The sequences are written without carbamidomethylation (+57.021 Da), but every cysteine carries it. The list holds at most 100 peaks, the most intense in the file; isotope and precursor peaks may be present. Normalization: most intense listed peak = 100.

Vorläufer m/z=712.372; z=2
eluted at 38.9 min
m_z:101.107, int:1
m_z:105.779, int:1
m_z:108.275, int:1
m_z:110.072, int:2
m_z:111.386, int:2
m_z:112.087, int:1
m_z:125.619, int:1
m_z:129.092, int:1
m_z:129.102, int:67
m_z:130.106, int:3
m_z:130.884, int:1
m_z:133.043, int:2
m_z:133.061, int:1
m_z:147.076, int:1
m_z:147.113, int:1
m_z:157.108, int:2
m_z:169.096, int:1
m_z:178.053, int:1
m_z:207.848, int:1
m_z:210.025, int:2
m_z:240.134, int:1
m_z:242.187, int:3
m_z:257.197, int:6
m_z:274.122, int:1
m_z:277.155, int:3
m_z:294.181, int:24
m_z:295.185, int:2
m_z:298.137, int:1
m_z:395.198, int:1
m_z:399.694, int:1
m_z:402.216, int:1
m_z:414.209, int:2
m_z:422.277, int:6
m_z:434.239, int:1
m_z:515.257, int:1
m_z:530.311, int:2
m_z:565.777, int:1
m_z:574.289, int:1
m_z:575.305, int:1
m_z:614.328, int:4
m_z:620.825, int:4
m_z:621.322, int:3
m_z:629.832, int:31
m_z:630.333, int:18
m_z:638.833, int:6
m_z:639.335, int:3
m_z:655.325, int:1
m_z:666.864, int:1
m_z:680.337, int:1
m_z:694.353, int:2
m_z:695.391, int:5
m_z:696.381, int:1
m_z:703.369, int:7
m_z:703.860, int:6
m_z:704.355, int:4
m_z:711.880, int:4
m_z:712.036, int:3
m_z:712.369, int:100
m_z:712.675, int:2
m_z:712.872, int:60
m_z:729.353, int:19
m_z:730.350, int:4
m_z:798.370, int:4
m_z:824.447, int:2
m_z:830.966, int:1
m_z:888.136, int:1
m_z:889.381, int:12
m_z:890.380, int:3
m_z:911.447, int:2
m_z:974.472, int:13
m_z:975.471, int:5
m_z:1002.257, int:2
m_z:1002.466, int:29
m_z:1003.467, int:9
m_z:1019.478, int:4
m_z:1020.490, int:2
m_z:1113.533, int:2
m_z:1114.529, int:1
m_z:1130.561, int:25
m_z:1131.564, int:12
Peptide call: RQETVDCLKKF - 99%
Modifications: only the fixed ones | Formula: C61H102N18O19S | Monoisotopic mass: 1422.7289 Da | Explained intensity: 75% | Cleavages seen: 8 of 10 | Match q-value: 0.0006 | Cleavage: one end was not made by the enzyme
Peak annotations:
101.11,immonium K
112.09,immonium R-NH3
133.04,immonium C(cam)
242.19,internal LK
257.20,internal KK
274.12,internal CL
277.16,y(2)-NH3
294.18,y(2)
295.19,y(2) 13C
402.22,internal CLK
414.21,b(3)
422.28,y(3)
515.26,b(4)
530.31,internal CLKK
614.33,b(5)
620.83,b(10)-H2O^2
621.32,b(10)-H2O^2 13C
629.83,b(10)^2
630.33,b(10)^2 13C
695.39,y(5)
703.37,prec-H2O^2
703.86,prec-NH3^2
712.37,prec^2
712.87,prec^2 13C
729.35,b(6)
730.35,b(6) 13C
889.38,b(7)
890.38,b(7) 13C
974.47,a(8)
975.47,a(8) 13C
1002.47,b(8)
1003.47,b(8) 13C
1113.53,b(9)-NH3
1114.53,b(9)-NH3 13C
1130.56,b(9)
1131.56,b(9) 13C

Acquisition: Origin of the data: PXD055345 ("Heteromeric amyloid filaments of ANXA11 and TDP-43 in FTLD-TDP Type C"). Species sampled: Homo sapiens. Recorded for this sample: material: prefrontal cortex, sarkosyl-insoluble filament extract; clinical group: FTLD-TDP type C; extract: sarkosyl-insoluble, chymotrypsin digest; fraction: 4. Protein cleavage by chymotrypsin. The spectra come from Q Exactive Plus, and fragmentation was by HCD.